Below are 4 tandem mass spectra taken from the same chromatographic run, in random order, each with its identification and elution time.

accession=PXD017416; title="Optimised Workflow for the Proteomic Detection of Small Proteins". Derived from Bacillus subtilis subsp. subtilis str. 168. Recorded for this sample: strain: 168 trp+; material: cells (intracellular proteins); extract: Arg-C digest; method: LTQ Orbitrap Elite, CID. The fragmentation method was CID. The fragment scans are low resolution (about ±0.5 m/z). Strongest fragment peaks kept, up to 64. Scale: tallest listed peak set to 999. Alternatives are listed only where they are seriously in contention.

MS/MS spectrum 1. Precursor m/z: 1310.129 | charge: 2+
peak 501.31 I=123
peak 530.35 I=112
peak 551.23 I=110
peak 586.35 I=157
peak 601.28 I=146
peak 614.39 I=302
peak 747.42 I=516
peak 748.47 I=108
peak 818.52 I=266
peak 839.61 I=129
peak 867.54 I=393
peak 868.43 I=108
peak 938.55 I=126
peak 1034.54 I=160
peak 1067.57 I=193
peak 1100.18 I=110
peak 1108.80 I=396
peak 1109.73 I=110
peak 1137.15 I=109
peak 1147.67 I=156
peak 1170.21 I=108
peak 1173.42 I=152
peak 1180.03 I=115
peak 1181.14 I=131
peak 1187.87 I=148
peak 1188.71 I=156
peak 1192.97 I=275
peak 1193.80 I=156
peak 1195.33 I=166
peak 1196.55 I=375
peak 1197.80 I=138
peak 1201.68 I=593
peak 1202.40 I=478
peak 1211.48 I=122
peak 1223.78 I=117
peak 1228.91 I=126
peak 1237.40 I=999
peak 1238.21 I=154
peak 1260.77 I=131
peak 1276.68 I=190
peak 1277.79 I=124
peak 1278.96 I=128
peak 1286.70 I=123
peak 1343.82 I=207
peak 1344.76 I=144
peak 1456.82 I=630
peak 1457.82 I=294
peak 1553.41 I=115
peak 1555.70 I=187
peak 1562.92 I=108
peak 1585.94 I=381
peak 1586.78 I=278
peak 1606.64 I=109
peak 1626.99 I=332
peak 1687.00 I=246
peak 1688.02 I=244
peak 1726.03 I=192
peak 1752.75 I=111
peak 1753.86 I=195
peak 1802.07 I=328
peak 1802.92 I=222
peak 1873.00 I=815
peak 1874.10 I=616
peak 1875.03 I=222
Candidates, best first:
- RSEQLPGVAEEFLETDAPVFWAQ: secure
Explained peaks: 501.31 is b4, 551.23 is y4, 586.35 is a5, 614.39 is b5, 747.42 is y6, 748.47 is y6 isotope, 818.52 is y7, 839.61 is a8, 867.54 is b8, 868.43 is b8 isotope, 938.55 is b9, 1034.54 is y9, 1067.57 is b10, 1108.80 is b20 2+, 1196.55 is b11, 1201.68 is b21 2+, 1237.40 is b22 2+, 1276.68 is y11, 1277.79 is y11 isotope, 1343.82 is b12, 1344.76 is b12 isotope, 1456.82 is b13, 1457.82 is b13 isotope, 1585.94 is b14, 1586.78 is b14 isotope, 1687.00 is b15, 1688.02 is b15 isotope, 1752.75 is y15, 1802.07 is b16, 1802.92 is b16 isotope, 1873.00 is b17, 1874.10 is b17 isotope
tR = 64.1 min

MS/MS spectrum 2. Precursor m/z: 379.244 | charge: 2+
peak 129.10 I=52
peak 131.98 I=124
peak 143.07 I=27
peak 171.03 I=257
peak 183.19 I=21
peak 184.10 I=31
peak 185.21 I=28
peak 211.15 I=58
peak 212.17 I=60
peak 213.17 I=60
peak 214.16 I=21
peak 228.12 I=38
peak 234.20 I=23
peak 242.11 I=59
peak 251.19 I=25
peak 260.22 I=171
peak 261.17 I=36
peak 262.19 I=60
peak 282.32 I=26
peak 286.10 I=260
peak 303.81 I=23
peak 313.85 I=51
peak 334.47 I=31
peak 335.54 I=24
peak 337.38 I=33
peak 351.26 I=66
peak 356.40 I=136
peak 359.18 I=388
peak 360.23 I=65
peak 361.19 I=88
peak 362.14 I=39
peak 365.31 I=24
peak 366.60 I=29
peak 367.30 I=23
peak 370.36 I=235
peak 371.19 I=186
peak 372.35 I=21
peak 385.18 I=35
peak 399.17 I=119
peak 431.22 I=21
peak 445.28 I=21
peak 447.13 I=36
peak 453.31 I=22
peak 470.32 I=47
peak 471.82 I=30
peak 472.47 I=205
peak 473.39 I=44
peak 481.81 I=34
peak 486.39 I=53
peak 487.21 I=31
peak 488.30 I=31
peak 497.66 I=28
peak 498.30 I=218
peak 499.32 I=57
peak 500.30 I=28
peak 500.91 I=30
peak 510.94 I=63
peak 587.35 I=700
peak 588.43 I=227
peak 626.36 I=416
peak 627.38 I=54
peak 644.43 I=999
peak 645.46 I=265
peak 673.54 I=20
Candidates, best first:
- IGDIVKI: secure
Explained peaks: 131.98 is y1, 143.07 is a2, 171.03 is b2, 260.22 is y2, 286.10 is b3, 359.18 is y3, 360.23 is y3 isotope, 370.36 is precursor-H2O 2+, 399.17 is b4, 472.47 is y4, 473.39 is y4 isotope, 498.30 is b5, 499.32 is b5 isotope, 587.35 is y5, 588.43 is y5 isotope, 626.36 is b6, 644.43 is y6, 645.46 is y6 isotope
tR = 32.7 min

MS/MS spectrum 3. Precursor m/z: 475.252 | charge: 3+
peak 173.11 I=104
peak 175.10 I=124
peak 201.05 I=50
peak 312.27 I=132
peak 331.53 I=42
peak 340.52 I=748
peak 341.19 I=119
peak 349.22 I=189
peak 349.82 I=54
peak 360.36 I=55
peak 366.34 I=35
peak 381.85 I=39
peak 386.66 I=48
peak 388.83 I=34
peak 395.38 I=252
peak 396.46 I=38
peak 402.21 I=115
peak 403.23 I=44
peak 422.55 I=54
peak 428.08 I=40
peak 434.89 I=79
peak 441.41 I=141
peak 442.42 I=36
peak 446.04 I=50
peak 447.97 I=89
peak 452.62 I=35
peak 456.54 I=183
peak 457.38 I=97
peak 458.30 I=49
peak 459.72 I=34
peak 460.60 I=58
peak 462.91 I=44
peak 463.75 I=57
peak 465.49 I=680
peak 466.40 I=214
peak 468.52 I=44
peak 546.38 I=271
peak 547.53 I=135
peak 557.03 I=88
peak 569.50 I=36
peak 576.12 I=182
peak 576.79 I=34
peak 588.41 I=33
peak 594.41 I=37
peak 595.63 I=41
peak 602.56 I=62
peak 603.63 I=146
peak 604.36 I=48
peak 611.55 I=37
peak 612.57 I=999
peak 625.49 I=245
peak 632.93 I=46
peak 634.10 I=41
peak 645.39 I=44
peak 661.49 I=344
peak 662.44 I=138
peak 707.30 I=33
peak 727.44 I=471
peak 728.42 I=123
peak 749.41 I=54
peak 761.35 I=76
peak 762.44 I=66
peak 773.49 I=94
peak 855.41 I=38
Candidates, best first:
- TVARPSDQKEHR: secure
Explained peaks: 173.11 is a2, 175.10 is y1, 201.05 is b2, 312.27 is y2, 349.22 is y5 2+, 441.41 is y3, 442.42 is y3 isotope, 557.03 is b10 2+, 569.50 is y4, 603.63 is y10-H2O 2+, 612.57 is y10 2+ or b6, 625.49 is b11 2+, 661.49 is y11 2+, 727.44 is b7, 728.42 is b7 isotope, 855.41 is b8
tR = 5.5 min

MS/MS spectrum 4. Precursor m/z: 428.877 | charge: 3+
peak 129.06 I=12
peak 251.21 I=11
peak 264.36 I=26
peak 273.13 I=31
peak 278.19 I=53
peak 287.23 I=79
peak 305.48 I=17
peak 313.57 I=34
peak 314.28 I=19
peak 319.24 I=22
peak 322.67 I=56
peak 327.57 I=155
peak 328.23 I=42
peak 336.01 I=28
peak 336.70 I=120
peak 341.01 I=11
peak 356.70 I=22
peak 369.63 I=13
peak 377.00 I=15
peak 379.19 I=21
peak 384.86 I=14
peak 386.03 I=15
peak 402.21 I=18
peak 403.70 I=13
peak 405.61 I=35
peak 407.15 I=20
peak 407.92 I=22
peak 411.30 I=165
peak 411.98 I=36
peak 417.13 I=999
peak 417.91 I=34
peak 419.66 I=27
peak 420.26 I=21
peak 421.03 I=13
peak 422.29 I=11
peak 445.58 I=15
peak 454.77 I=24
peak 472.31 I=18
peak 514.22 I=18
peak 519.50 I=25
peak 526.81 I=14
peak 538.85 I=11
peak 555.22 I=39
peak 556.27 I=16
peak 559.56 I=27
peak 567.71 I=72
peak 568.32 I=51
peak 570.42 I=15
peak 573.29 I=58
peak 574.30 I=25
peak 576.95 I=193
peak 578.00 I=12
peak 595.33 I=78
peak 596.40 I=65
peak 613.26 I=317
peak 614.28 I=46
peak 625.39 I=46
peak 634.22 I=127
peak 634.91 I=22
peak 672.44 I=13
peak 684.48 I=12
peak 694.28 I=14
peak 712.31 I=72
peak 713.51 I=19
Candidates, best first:
- KTNQTVVHEDN: secure
Explained peaks: 287.23 is b5 2+, 327.57 is b6-H2O 2+, 336.70 is b6 2+, 356.70 is y6 2+, 454.77 is b8 2+, 573.29 is b5, 574.30 is b5 isotope, 576.95 is b10 2+, 613.26 is y5, 614.28 is y5 isotope, 712.31 is y6
tR = 9.1 min